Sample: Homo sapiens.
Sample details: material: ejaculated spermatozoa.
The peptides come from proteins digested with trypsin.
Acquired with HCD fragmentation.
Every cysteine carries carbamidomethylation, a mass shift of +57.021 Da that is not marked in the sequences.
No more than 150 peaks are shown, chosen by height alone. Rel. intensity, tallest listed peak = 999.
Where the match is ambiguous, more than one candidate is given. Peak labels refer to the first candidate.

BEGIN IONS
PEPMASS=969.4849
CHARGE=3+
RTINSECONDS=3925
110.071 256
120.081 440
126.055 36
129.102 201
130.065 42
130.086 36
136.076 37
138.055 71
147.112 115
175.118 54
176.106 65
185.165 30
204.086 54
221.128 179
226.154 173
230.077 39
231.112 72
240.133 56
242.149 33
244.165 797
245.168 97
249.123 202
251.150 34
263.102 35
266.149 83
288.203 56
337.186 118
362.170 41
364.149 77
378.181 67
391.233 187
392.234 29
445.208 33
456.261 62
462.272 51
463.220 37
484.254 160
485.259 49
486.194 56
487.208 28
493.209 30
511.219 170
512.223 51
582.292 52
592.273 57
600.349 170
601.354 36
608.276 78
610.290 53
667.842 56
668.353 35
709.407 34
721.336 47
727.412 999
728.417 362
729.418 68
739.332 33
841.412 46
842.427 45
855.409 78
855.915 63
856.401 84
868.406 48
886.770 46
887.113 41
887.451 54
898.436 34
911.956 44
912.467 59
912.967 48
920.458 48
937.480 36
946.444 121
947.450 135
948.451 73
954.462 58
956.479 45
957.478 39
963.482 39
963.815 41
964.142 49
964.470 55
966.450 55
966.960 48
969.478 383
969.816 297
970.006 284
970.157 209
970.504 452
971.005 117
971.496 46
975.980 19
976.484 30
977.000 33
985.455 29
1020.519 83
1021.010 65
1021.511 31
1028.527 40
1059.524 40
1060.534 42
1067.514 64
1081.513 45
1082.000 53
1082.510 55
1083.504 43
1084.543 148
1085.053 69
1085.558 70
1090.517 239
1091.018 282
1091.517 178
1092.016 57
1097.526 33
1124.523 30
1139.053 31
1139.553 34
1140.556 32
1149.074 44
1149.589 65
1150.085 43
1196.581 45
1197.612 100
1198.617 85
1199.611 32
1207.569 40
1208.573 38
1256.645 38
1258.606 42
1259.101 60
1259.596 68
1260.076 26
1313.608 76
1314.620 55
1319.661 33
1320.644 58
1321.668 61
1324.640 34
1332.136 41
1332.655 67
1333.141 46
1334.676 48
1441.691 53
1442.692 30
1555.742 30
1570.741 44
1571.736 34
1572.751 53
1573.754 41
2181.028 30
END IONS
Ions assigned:
727.412: y7
244.165: y2
120.081: immonium F
969.478: p^3+
728.417: y7 M+1
969.816: p^3+ M+1
1091.018: b18^2+ M+1
110.071: immonium H
1090.517: b18^2+
970.157: p^3+ M+2
249.123: b2
129.102: y1-H2O
391.233: y3
221.128: a2
1091.517: b18^2+ M+2
226.154: y2-H2O
511.219: b4
484.254: internal-PPAAF
1084.543: y10
337.186: internal-PPAA
147.112: y1
1197.612: y11
245.168: y2 M+1
1198.617: y11 M+1
266.149: internal-PPA
1020.519: y18^2+
855.409: b14^2+
364.149: internal-TFD
231.112: b2-H2O
729.418: y7 M+2
1259.596: b22^2+ M+2
378.181: b3-H2O
1067.514: y10-NH3
855.915: b14^2+ M+1
1259.101: b22^2+ M+1
912.467: y16^2+
954.462: b8
1320.644: y23-H2O^2+
1092.016: b18^2+ M+3
592.273: b5-H2O
667.842: y12^2+
240.133: internal-PAA
1082.510: b18-NH3^2+ M+1
964.470: p-H2O^3+ M+3
1082.000: b18-NH3^2+
610.290: b5
1572.751: b13
582.292: a5
462.272: y4
512.223: b4 M+1
485.259: internal-PPAAF M+1
964.142: p-H2O^3+ M+2
912.967: y16^2+ M+1
1334.676: y12
920.458: y24^3+
886.770: y23^3+
1081.513: b18-H2O^2+
842.427: y8
1196.581: b10
956.479: y9
911.956: b15^2+
1149.074: y20^2+
1258.606: b22^2+
1573.754: b13 M+1
963.815: p-H2O^3+ M+1
1332.136: b23^2+
362.170: internal-FDV
230.077: internal-ND
963.482: p-H2O^3+
957.478: y9 M+1
463.220: internal-TFDV
130.086: y1-NH3
263.102: internal-FD
251.150: internal-HL
1324.640: b11
1139.553: b19^2+ M+1
977.000: y17^2+
242.149: internal-IQ
739.332: b6
1199.611: y11 M+2
1139.053: b19^2+
976.484: b16^2+ M+1
493.209: b4-H2O
1555.742: b13-NH3
392.234: y3 M+1
975.980: b16^2+
Top candidate: FTFDVEKSEIQTFHLQNDPPAAFPK (confidence 99%)
Modifications: none; Molecular formula: C135H196N32O40; Calculated mass: 2905.4287 Da; Precursor error: +1.4 ppm; From protein: Sperm-associated antigen 4 protein (SPAG4, Q9NPE6); Position in protein: 374-398; Taxon: Homo sapiens